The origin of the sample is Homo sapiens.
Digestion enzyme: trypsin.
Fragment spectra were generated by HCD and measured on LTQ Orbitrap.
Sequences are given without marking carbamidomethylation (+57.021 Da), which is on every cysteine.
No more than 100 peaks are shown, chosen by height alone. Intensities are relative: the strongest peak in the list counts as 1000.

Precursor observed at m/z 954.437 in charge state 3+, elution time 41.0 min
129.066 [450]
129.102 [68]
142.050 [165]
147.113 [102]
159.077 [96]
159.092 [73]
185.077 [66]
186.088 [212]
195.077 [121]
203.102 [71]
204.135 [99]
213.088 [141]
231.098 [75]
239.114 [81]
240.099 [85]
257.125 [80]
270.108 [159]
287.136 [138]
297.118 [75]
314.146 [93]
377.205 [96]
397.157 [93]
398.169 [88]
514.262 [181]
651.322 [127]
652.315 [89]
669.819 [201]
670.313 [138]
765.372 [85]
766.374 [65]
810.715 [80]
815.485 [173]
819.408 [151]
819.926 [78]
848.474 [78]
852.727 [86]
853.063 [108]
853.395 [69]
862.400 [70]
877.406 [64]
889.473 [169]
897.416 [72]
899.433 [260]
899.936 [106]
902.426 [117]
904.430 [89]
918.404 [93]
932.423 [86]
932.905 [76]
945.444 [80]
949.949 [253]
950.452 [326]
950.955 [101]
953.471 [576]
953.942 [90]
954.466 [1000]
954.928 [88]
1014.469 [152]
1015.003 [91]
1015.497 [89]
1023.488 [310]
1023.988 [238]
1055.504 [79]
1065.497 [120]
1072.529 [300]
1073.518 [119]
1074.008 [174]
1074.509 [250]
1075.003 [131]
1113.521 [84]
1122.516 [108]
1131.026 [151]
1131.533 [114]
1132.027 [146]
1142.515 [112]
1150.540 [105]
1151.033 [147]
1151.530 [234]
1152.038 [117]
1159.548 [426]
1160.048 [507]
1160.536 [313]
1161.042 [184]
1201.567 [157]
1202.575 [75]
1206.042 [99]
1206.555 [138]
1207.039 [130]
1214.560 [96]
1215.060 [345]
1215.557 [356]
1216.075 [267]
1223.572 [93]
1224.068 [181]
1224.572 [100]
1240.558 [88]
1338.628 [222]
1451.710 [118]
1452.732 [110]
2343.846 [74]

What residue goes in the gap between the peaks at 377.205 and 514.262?
Here the gap is 137.057, a match for histidine (H) with its residue mass of 137.059.

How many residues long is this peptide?
The peptide has 24 residues.

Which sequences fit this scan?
{"TWQQGNTFTCSVLHEGLHNHHTEK": 0.90}

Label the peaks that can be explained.
147.11 → y1
377.21 → y3
514.26 → y4
651.32 → y5
765.37 → y6
902.43 → y7
1072.53 → y9
1201.57 → y10
1338.63 → y11
669.82 → y11(2+)
1451.71 → y12
819.41 → y14(2+)
899.43 → y15(2+)
949.95 → y16(2+)
1023.49 → y17(2+)
1074.01 → y18(2+)
1131.03 → y19(2+)
1159.55 → y20(2+)
1223.57 → y21(2+)
129.10 → y1-H2O
1055.50 → y9-NH3
1014.47 → y17-H2O(2+)
1065.50 → y18-NH3(2+)
1122.52 → y19-NH3(2+)
1150.54 → y20-H2O(2+)
1214.56 → y21-H2O(2+)
1215.06 → y21-NH3(2+)
186.09 → int(QG)
203.10 → int(TE-CO)
213.09 → int(TE-H2O)
231.10 → int(TE)
239.11 → int(HT)
257.13 → int(QQ)
314.15 → int(QQG)
159.09 → W immonium
766.37 → y6 iso1
899.94 → y15(2+) iso1
950.45 → y16(2+) iso1
950.96 → y16(2+) iso2
1023.99 → y17(2+) iso1
1074.51 → y18(2+) iso1
1075.00 → y18(2+) iso2
1131.53 → y19(2+) iso1
1132.03 → y19(2+) iso2
1151.03 → y20-H2O(2+) iso1
1151.53 → y20-H2O(2+) iso2
1152.04 → y20-H2O(2+) iso3
1160.05 → y20(2+) iso1
1202.58 → y10 iso1
1215.56 → y21-NH3(2+) iso1
1224.07 → y21(2+) iso1
1224.57 → y21(2+) iso2